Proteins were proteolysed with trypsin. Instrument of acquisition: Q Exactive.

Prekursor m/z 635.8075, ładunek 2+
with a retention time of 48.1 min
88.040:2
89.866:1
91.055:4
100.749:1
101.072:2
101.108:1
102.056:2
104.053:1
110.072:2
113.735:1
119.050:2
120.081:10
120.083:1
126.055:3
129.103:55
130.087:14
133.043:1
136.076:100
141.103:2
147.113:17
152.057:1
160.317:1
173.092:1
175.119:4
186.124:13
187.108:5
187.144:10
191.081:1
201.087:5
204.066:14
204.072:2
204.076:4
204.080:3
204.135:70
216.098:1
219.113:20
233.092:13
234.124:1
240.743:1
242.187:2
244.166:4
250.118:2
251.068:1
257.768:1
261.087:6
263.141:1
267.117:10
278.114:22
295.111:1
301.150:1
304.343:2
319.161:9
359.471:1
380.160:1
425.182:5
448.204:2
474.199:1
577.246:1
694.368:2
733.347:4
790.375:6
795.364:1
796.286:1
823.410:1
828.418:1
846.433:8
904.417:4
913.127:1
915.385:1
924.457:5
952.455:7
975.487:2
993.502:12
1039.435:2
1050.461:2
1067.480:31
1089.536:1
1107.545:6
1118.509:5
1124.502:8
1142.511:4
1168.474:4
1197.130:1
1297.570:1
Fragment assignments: Imm-Y 136.08; y2+ 204.14; y1-H2O+ 129.10; b8+ 1067.48; b2+ 278.11; y1+ 147.11; y1-NH3+ 130.09; y2-H2O+ 186.12; y8+ 993.50; Imm-F 120.08; y3+ 319.16; b9+ 1124.50; y7+ 846.43; b7+ 952.46; b2-NH3+ 261.09; y9+ 1107.55; y2-NH3+ 187.11; a7+ 924.46; b3+ 425.18; y6+ 733.35; Imm-D 88.04; a2+ 250.12; b8-NH3+ 1050.46; y8-H2O+ 975.49; Imm-E 102.06; y4+ 448.20; b5+ 694.37; y5+ 577.25; b6+ 823.41; y9-H2O+ 1089.54; y7-H2O+ 828.42; y3-H2O+ 301.15; Imm-K 101.11
Top candidate: YNFLREEDGK [secure]
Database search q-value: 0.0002; Measured neutral mass: 1269.600 Da; Order not fixed by the main ion series: none